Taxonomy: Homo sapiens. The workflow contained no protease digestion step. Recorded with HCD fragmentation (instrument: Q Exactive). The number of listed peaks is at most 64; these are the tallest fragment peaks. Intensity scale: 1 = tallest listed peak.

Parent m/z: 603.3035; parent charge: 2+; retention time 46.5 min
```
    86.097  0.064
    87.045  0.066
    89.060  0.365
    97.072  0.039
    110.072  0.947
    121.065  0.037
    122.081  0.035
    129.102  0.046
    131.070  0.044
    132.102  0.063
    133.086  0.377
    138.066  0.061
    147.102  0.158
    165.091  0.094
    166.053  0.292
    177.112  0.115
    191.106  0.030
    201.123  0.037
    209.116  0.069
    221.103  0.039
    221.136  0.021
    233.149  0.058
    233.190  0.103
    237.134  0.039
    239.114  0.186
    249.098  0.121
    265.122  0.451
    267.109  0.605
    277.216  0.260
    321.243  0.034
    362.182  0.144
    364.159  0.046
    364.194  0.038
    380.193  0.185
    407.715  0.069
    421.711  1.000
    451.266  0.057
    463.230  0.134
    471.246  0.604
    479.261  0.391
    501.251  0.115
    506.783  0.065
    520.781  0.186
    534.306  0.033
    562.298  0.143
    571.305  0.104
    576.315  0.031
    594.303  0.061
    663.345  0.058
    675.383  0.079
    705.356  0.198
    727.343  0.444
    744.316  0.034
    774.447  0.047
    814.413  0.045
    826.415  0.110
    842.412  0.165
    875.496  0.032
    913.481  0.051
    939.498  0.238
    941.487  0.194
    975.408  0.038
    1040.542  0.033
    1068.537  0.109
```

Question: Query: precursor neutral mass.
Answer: It is 1204.592 Da, since (m/z − 1.00728) × 2 gives that value.

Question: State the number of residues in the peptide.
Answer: The peptide has 10 residues.

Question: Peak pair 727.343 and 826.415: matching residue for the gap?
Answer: The observed gap, 99.072, agrees with the residue mass of valine (V), 99.068.

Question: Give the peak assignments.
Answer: immonium L/I at 86.097; immonium H at 110.072; y1 at 166.053; y2-CH4SO at 201.123; int(HV) at 237.134; a2 at 239.114; b2-H2O at 249.098; y2 at 265.122; b2 at 267.109; b3-H2O at 362.182; int(PEH) at 364.159; y3 at 364.194; b3 at 380.193; b7^2 at 421.711; a4 at 451.266; int(VPEH) at 463.230; b8^2 at 471.246; b4 at 479.261; y4 at 501.251; b9^2 at 520.781; int(PEHVV) at 562.298; precursor-CH4SO^2 at 571.305; b5 at 576.315; precursor-H2O^2 at 594.303; y6-CH4SO at 663.345; b6 at 705.356; y6 at 727.343; y7 at 826.415; b7 at 842.412; y8-CH4SO at 875.496; y8 at 939.498; b8 at 941.487; b9 at 1040.542; y9 at 1068.537

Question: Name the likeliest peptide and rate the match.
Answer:
* HELVPEHVVM[Oxidation] [0.99]

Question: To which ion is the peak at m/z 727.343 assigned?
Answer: What appears at m/z 727.343 is y6, namely the last 6 residues (PEHVVM), charge 1+.